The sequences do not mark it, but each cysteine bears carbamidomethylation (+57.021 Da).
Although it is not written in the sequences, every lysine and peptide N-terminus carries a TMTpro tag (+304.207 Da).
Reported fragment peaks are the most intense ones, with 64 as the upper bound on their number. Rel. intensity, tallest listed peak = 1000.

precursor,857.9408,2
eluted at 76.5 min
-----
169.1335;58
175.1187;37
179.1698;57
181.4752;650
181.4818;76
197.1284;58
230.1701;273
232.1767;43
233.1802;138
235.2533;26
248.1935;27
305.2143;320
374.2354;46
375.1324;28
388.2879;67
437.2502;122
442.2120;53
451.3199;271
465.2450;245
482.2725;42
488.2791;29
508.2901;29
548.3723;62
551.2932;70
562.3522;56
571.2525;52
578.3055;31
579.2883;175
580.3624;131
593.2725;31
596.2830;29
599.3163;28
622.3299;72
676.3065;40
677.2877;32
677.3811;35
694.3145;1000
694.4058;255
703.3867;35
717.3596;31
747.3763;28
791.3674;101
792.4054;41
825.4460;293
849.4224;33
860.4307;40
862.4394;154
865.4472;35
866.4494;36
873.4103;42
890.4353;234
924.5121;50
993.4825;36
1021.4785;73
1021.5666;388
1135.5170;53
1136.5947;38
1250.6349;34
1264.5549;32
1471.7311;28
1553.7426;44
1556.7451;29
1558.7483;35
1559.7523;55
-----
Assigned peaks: {"y1": 451.32, "y2": 580.36, "y3": 694.41, "y4": 825.45, "y5": 924.51, "y6": 1021.57, "y7": 1136.59, "y8": 1250.63, "b1": 465.25, "b2": 579.29, "b3": 694.31, "b4": 791.37, "b5": 890.44, "b6": 1021.48, "b7": 1135.52, "b8": 1264.55, "y2-H2O": 562.35, "y3-NH3": 677.38, "b3-H2O": 676.31, "b3-NH3": 677.29, "b5-NH3": 873.41, "a1": 437.25, "a2": 551.29, "a5": 862.44, "a6": 993.48, "p-NH3++": 849.42, "int(PV-CO)": 169.13, "int(PV)": 197.13, "int(MNE)": 375.13, "int(PVMN)": 442.21, "int(PVMNE)": 571.25, "whole tag": 305.21}
Interpretation: CNDPVMNEK
Estimated confidence: 99%
PTMs: only the fixed ones; Formula: C59[13C]14H121N15[15N]4O23S2; Error: -0.3 ppm; Matched intensity: 67%; Backbone bonds with an ion: 8 of 8; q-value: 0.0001; Precursor neutral mass: 1713.867 Da; Residues the ladder does not order: none

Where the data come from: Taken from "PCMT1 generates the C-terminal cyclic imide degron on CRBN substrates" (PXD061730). Species in the dataset: Homo sapiens and Mus musculus. Conditions of this sample: run type: fraction series; material: hippocampus; tmt channels: wild type and Crbn knockout mice (4 each); fraction: 14. Digestion of the proteins employed trypsin. The spectra come from Orbitrap Eclipse, and fragmentation was by HCD.